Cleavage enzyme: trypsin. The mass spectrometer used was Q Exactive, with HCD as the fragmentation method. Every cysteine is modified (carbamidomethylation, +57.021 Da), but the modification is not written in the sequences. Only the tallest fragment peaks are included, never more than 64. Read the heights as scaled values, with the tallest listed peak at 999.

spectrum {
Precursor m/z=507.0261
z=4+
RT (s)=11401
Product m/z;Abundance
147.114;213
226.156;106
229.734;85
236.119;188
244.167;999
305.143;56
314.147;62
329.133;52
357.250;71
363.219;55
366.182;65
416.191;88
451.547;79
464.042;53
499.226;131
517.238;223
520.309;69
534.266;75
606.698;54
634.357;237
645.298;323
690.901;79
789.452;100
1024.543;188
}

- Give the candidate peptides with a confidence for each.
  GRDSTQLLDHLFAN(deam)VIPK
Assignment confidence: 90%

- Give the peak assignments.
  y1 147.114, y2 244.167, y3 357.250, y7 789.452, y11++ 634.357, y12++ 690.901, b4 416.191, b5 517.238, b6 645.298, y2-H2O 226.156, b5-H2O 499.226, b6-H2O++ 314.147

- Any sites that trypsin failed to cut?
  Yes, 1: after R2.

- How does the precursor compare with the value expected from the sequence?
  Theoretical m/z = 507.0245, thus error = +3.1 ppm.